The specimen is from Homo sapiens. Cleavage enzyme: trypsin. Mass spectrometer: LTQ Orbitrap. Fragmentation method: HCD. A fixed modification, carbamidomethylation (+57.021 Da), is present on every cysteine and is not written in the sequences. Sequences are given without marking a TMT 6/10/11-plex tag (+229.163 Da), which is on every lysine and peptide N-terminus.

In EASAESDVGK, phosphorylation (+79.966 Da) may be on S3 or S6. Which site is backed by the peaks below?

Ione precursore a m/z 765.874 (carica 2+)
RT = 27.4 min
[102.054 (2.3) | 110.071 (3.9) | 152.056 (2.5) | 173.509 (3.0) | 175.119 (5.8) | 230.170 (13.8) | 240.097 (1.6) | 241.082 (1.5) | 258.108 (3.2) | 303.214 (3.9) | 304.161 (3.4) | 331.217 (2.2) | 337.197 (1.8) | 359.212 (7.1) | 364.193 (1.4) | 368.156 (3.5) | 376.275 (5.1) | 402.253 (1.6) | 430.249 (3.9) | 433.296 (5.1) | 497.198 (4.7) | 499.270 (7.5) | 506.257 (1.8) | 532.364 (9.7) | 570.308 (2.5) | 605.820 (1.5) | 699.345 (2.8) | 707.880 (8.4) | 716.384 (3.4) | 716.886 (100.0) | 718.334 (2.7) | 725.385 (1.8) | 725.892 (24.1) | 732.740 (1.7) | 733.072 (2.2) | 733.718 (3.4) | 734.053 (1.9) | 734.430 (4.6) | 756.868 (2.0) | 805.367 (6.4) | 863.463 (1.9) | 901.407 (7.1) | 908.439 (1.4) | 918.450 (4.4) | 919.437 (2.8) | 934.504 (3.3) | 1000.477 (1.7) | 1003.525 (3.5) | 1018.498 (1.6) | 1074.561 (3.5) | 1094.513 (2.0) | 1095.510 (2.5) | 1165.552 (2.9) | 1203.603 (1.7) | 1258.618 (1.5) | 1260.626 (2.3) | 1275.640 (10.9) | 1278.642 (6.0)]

Localization to S3 is in line with y5 at 734.430, y6 at 863.463 and y7 at 934.504; localization to S6 is not. Site: S3. Peptide: EAS(ph)AESDVGK.

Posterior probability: 99%
Peak assignments:
- y1, 376.28
- y2, 433.30
- y3, 532.36
- y5, 734.43
- y6, 863.46
- y7, 934.50
- b1, 359.21
- b2, 430.25
- y8-H3PO4, 1003.53
- y9-H3PO4, 1074.56
- b3-H3PO4, 499.27
- b4-H3PO4, 570.31
- b5-H3PO4, 699.35
- b7-H3PO4, 901.41
- b8-H3PO4, 1000.48
- a1, 331.22
- a2, 402.25
- precursor-H3PO4++, 716.89
- precursor-H2O++, 756.87
- imm E, 102.05
- intact tag, 230.17